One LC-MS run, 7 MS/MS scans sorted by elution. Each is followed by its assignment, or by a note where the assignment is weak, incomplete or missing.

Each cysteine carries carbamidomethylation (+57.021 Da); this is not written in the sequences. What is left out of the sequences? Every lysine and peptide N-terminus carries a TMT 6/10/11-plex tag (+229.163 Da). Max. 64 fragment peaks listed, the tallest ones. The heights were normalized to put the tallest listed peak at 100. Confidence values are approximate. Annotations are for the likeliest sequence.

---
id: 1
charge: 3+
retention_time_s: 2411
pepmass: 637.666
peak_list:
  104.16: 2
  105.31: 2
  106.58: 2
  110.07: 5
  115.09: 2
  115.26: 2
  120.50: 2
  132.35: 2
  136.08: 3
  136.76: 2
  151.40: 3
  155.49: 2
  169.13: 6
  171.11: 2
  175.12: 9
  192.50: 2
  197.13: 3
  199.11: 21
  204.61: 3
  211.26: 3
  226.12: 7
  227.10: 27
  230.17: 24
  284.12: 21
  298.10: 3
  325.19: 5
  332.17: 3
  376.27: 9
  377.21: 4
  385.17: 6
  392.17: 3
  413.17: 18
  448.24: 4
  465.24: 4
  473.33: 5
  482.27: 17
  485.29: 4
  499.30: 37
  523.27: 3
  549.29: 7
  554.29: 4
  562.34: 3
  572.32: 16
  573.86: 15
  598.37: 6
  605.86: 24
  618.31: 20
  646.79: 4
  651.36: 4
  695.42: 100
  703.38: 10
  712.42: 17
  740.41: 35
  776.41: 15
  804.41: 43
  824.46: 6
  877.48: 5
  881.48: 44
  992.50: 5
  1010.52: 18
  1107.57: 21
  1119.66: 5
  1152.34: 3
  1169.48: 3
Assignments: y(1) at 175.12 | y(4) at 499.30 | y(5) at 598.37 | y(6) at 695.42 | y(7) at 824.46 | y(8) at 881.48 | y(9) at 1010.52 | y(10) at 1107.57 | y(10) 2+ at 554.29 | b(1) at 377.21 | b(2) at 448.24 | b(3) at 549.29 | b(6) at 804.41 | y(4)-NH3 at 482.27 | y(9)-H2O at 992.50 | b(3)-CH4SO at 485.29 | b(4)-CH4SO at 572.32 | b(4)-H2O at 618.31 | b(6)-CH4SO at 740.41 | a(6) at 776.41 | int PV-CO at 169.13 | int PV at 197.13 | int PE-CO at 199.11 | int PQ at 226.12 | int PE at 227.10 | int PEG at 284.12 | int VPQ at 325.19 | int PEGE at 413.17 | cleaved tag at 230.17
First choice: M[Oxidation]ATSPAPEGEPVPQVR
Est. probability: 0.99
Runners-up: none close
Explained intensity: 76%

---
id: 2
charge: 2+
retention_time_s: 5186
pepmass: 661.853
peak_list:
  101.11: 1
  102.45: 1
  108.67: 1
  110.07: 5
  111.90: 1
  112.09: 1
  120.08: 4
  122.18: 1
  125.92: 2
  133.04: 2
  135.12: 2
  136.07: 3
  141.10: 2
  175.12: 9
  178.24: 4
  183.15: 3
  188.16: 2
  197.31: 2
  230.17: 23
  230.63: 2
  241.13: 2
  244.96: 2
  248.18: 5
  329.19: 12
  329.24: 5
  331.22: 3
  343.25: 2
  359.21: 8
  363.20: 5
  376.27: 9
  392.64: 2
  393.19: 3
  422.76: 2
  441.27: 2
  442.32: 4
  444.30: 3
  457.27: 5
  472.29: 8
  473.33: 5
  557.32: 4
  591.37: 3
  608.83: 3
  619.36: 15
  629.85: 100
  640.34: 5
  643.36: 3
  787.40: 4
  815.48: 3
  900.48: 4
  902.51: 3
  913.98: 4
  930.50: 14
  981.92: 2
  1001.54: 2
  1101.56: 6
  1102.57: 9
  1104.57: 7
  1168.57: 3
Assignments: y(1) at 175.12 | y(3) at 393.19 | b(1) at 359.21 | b(2) at 472.29 | b(3) at 619.36 | b(5) at 815.48 | b(6) at 930.50 | b(7) at 1001.54 | y(3)-CH4SO at 329.19 | y(6)-CH4SO at 640.34 | y(7)-CH4SO at 787.40 | y(8)-CH4SO at 900.48 | a(1) at 331.22 | a(2) at 444.30 | a(3) at 591.37 | a(6) at 902.51 | precursor-CH4SO 2+ at 629.85 | immonium R-NH3 at 112.09 | immonium F at 120.08 | cleaved tag at 230.17
First choice: ELFPVDAM[Oxidation]R
Est. probability: 0.99
Runners-up: none close
Explained intensity: 65%

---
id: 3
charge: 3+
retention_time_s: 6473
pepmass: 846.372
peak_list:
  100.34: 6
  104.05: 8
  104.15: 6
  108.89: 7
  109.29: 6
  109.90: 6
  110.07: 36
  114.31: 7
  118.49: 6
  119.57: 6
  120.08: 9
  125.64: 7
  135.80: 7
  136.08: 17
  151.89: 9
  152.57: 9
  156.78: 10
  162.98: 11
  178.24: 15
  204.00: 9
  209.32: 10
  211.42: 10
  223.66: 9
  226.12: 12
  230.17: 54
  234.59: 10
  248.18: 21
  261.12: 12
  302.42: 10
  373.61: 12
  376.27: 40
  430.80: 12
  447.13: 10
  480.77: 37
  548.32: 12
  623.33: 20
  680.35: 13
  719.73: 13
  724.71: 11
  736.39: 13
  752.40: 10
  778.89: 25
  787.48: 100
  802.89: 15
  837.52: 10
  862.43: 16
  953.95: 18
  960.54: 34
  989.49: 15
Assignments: b(4) at 960.54 | b(4) 2+ at 480.77 | b(7) 2+ at 623.33 | b(9) 2+ at 680.35 | b(12) 2+ at 802.89 | b(16) 2+ at 953.95 | immonium M at 104.05 | immonium F at 120.08 | cleaved tag at 230.17
First choice: EEKDPGMGGMGGMGGGM[Oxidation]GGGM[Oxidation]F
Est. probability: 0.45
Runners-up: EEKDPGMGGMGGM[Oxidation]GGGMGGGM[Oxidation]F, probability 0.05
The peaks do not settle the modification site.

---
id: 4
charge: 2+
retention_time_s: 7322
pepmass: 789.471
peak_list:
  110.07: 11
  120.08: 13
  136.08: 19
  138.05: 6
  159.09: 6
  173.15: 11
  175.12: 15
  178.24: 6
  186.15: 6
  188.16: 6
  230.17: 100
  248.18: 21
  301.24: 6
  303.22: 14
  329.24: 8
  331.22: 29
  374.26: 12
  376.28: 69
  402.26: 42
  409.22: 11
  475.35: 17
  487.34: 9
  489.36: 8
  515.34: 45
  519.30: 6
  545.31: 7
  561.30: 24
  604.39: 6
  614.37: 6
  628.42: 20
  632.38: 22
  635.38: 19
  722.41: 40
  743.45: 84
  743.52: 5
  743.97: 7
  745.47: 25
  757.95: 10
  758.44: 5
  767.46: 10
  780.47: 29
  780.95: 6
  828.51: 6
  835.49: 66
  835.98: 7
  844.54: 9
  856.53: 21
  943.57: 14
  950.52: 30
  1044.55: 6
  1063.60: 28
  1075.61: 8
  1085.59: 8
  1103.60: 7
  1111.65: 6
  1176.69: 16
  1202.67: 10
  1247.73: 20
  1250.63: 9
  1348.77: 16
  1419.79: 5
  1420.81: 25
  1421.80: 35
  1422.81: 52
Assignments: y(1) at 376.28 | y(2) at 475.35 | y(3) at 635.38 | y(4) at 722.41 | y(5) at 835.49 | y(6) at 950.52 | y(7) at 1063.60 | y(8) at 1176.69 | y(9) at 1247.73 | b(1) at 331.22 | b(2) at 402.26 | b(3) at 515.34 | b(4) at 628.42 | b(5) at 743.45 | b(6) at 856.53 | b(7) at 943.57 | b(8) at 1103.60 | b(9) at 1202.67 | b(8)-H2O at 1085.59 | a(1) at 303.22 | a(2) at 374.26 | a(3) at 487.34 | a(8) at 1075.61 | precursor-H2O 2+ at 780.47 | precursor-NH3 2+ at 780.95 | cleaved tag at 230.17
First choice: TALLDISCVK
Est. probability: 0.99
Runners-up: none close
Explained intensity: 62%

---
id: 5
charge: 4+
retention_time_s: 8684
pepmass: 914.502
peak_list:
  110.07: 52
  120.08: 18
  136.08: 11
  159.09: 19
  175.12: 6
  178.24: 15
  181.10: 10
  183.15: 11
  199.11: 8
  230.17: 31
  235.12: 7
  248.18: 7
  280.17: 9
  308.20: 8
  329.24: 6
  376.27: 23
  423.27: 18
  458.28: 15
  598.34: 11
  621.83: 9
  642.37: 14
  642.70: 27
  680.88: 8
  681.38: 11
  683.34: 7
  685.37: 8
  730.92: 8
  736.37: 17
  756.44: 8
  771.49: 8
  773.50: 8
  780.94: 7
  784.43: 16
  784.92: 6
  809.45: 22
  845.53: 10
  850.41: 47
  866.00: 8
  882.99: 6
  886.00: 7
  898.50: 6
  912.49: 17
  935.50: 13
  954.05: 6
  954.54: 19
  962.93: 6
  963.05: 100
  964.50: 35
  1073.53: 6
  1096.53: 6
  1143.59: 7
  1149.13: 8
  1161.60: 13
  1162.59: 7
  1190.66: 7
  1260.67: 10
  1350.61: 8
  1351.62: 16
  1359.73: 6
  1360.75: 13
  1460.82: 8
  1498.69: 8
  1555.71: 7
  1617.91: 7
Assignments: y(1) at 376.27 | y(5) at 845.53 | y(5) 2+ at 423.27 | y(8) at 1190.66 | y(10) at 1360.75 | y(10) 2+ at 680.88 | y(12) 2+ at 780.94 | y(13) at 1617.91 | y(13) 2+ at 809.45 | y(14) 2+ at 866.00 | y(16) 2+ at 963.05 | y(16) 3+ at 642.37 | b(2) at 458.28 | b(4) at 736.37 | b(5) at 850.41 | b(8) at 1161.60 | b(9) at 1260.67 | b(10) at 1359.73 | y(16)-H2O 2+ at 954.05 | y(16)-NH3 2+ at 954.54 | b(8)-H2O at 1143.59 | int PT-H2O at 181.10 | int PT at 199.11 | int HP at 235.12 | int PPI at 308.20 | immonium H at 110.07 | immonium F at 120.08 | immonium Y at 136.08 | cleaved tag at 230.17 | y(16) 3+ M+1 at 642.70 | y(10) 2+ M+1 at 681.38
First choice: LDYDNIPTVVFSHPPIGTVGLTEDEAIRK
Est. probability: 0.99
Runners-up: none close
Explained intensity: 63%

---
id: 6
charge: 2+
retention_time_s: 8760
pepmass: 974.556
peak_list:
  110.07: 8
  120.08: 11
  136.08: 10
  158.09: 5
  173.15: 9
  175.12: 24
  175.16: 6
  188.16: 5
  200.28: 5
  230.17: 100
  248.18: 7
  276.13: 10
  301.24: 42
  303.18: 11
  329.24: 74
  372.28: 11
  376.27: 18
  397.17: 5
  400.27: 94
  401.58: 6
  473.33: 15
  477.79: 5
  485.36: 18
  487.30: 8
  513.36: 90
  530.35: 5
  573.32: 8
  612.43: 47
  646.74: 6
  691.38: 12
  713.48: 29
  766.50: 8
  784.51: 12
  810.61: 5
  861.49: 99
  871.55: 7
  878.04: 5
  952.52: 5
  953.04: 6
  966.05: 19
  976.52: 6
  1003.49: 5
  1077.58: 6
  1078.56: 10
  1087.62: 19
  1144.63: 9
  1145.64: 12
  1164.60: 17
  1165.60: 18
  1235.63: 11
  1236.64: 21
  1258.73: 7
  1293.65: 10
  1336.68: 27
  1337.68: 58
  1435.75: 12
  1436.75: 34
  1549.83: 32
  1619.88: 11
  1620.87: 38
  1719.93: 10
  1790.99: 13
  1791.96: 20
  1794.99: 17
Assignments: y(1) at 175.12 | y(3) at 303.18 | y(5) at 487.30 | y(7) at 691.38 | y(9) at 861.49 | y(10) at 976.52 | y(11) at 1077.58 | y(12) at 1164.60 | y(13) at 1235.63 | y(14) at 1336.68 | y(15) at 1435.75 | y(17) at 1619.88 | b(1) at 329.24 | b(2) at 400.27 | b(3) at 513.36 | b(4) at 612.43 | b(5) at 713.48 | b(6) at 784.51 | b(7) at 871.55 | b(9) at 1087.62 | b(10) at 1144.63 | y(1)-NH3 at 158.09 | b(6)-H2O at 766.50 | a(1) at 301.24 | a(2) at 372.28 | a(3) at 485.36 | precursor-NH3 2+ at 966.05 | int GFA at 276.13 | immonium F at 120.08 | cleaved tag at 230.17 | y(12) M+1 at 1165.60
First choice: VALVTASTDGIGFAIAGR
Est. probability: 0.99
Runners-up: none close
Explained intensity: 67%

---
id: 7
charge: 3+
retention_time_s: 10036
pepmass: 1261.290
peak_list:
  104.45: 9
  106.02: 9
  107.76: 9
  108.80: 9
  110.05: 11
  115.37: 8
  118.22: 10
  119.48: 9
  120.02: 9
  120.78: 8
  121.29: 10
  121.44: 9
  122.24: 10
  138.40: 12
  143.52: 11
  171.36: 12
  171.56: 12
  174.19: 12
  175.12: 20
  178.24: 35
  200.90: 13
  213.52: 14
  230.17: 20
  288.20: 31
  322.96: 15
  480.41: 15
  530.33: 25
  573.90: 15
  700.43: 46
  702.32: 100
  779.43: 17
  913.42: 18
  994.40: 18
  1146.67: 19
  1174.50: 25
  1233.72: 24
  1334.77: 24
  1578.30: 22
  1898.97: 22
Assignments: y(1) at 175.12 | y(2) at 288.20 | y(4) at 530.33 | y(6) at 700.43 | y(10) at 1146.67 | y(11) at 1233.72 | y(12) at 1334.77 | b(4) at 702.32 | b(6) at 913.42 | b(8) at 1174.50 | cleaved tag at 230.17
First choice: NENDPNCTYEGDNNVLLQQTSGYLLGLLELR
Est. probability: 0.90
Runners-up: none close
Explained intensity: 49%

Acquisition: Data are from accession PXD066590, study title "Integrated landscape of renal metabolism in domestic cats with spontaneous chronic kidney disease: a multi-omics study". The sample was obtained from Felis catus. Sample details: material: kidney cortex. The digest was prepared with trypsin. Instrument = Orbitrap Fusion Lumos.